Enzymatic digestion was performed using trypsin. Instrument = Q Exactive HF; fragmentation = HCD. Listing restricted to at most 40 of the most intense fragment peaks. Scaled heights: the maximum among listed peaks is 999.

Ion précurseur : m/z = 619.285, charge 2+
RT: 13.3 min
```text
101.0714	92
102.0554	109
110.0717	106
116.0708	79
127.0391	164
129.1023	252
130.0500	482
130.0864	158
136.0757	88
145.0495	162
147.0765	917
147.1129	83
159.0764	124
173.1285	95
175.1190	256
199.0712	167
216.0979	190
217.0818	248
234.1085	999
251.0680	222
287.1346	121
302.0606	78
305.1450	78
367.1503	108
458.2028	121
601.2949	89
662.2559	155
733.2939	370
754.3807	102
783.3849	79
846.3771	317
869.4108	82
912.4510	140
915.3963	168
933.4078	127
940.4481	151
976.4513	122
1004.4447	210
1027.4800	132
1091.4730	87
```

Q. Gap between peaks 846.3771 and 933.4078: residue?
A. That is a gap of 87.0307, so it matches serine (S) (residue mass 87.0320).

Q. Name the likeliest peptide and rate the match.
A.
* RM(ox)EGGDALSASQ (almost certain)

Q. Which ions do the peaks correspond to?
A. Q immonium at 101.0714, E immonium at 102.0554, y_1-17 at 130.0500, y_1 at 147.0765, internal-SA at 159.0764, y_2-18 at 216.0979, y_2-17 at 217.0818, y_2 at 234.1085, y_3-18 at 287.1346, y_3 at 305.1450, b_7^2 at 367.1503, b_9-18^2 at 458.2028, b_6 at 662.2559, b_7 at 733.2939, b_8 at 846.3771, b_9-64 at 869.4108, b_9-18 at 915.3963, b_9 at 933.4078, b_10-64 at 940.4481, a_10 at 976.4513, b_10 at 1004.4447, b_11-64 at 1027.4800, b_11 at 1091.4730

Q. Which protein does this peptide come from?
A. Glutenin, high molecular weight subunit DY10 (GLU-D1-2B, P10387, Triticum aestivum), residues 637 to 648 (shared; other genes: 30).

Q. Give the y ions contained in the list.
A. y1, y2 and y3.